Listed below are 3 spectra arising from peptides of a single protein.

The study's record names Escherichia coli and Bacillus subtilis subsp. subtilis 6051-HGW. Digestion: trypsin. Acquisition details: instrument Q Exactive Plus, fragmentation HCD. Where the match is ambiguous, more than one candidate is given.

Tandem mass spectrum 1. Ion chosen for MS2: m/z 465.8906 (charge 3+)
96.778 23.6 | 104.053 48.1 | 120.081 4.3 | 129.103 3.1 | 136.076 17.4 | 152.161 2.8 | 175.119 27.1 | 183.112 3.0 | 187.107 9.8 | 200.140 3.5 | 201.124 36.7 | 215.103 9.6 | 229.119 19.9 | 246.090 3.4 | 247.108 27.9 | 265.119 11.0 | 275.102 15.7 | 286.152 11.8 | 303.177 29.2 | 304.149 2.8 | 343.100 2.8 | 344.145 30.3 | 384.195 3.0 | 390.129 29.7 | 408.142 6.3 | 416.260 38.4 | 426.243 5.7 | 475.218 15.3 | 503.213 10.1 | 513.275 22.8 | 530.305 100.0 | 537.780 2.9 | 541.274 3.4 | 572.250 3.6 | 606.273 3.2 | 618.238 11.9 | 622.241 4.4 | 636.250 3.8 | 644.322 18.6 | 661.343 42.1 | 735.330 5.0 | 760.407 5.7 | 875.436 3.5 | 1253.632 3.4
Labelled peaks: 104.053 = Imm-M, 136.076 = Imm-Y, 175.119 = y1, 187.107 = int DV-CO, 201.124 = int DI-CO, 215.103 = int DV, 229.119 = int DI, 246.090 = int MN, 265.119 = a2, 275.102 = b2-H2O, 286.152 = y2-NH3, 303.177 = y2, 344.145 = int DID, 390.129 = b3-H2O, 408.142 = b3, 416.260 = y3, 503.213 = b4-H2O, 513.275 = y4-NH3, 530.305 = y4, 618.238 = b5-H2O, 636.250 = b5, 644.322 = y5-NH3, 661.343 = y5, 760.407 = y6, 875.436 = y7
Top hit: EYDIDVMNLQR (99%)

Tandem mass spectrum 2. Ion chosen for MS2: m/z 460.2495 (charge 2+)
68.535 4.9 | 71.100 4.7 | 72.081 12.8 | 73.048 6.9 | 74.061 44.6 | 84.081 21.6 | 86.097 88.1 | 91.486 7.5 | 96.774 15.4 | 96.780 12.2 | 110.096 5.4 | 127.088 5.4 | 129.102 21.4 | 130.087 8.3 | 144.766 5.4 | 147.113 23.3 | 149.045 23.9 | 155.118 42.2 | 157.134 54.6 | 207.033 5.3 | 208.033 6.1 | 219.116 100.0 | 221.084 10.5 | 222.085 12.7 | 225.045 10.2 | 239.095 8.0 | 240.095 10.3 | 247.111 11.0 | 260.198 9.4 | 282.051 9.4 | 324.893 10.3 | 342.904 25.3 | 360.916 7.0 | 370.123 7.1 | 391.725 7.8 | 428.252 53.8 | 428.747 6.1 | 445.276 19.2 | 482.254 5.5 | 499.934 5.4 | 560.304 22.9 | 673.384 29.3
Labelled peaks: 72.081 = Imm-V, 84.081 = Imm-K-NH3, 86.097 = Imm-L/I, 129.102 = y1-H2O, 130.087 = y1-NH3, 147.113 = y1, 219.116 = a2, 247.111 = b2, 260.198 = y2, 428.252 = y4-NH3, 445.276 = y4, 560.304 = y5, 673.384 = y6
Top hit: M(ox)VLDANIK (99%)

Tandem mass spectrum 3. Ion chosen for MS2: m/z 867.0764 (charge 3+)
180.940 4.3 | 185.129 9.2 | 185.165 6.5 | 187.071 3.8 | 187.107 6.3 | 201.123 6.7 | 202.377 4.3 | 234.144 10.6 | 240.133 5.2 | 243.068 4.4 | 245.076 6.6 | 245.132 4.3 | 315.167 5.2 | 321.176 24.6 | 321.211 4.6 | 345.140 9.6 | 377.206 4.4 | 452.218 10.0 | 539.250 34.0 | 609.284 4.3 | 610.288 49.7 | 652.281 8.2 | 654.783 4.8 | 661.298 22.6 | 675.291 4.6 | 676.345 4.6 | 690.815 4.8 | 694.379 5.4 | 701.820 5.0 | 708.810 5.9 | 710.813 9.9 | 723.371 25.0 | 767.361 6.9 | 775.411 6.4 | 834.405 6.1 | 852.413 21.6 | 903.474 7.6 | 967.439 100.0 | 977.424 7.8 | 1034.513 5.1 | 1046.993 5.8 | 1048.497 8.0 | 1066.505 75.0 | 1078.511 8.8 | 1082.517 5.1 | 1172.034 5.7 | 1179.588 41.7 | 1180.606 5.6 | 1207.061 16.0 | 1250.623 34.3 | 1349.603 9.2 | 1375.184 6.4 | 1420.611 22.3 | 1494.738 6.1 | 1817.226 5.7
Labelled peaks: 185.129 = int LA, 187.071 = int GE, 187.107 = b2, 234.144 = y2, 240.133 = b3-H2O, 245.076 = int ED, 245.132 = int ML, 315.167 = b4, 321.176 = y3, 345.140 = int SAGE, 452.218 = y4, 539.250 = y5, 610.288 = y6, 675.291 = b13^2, 701.820 = b14-H2O^2, 710.813 = b14^2, 723.371 = y7, 767.361 = b15^2, 834.405 = y8-H2O, 852.413 = y8, 967.439 = y9, 1048.497 = y10-H2O, 1066.505 = y10, 1078.511 = y20^2, 1179.588 = y11, 1207.061 = y23^2, 1250.623 = y12, 1349.603 = b13, 1420.611 = b14, 1494.738 = y14
Top hit: VSAGEDDTSKDMLALVDELASMSSK (99%)

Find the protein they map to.
NADH dehydrogenase (ahpF, P42974, Bacillus subtilis).

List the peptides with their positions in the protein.
MVLDANIK (1-8), VSAGEDDTSKDMLALVDELASMSSK (26-50), EYDIDVMNLQR (275-285).

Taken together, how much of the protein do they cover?
44 of 509 residues, which is 9%.